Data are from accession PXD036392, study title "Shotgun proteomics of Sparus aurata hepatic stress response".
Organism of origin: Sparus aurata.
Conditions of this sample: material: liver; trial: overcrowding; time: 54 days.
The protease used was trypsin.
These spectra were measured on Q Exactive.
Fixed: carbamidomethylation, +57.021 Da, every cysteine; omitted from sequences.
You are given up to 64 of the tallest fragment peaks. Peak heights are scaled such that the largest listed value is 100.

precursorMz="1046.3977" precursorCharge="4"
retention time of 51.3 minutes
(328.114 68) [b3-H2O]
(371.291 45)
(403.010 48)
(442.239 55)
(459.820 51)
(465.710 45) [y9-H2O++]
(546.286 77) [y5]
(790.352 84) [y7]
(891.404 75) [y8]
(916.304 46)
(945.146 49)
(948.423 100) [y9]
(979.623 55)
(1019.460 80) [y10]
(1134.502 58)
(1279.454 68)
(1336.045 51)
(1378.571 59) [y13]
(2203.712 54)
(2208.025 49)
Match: DTEGEEEEEEEEEAEEKGEHDEDTDEDAGTEDNGEVK (0.60)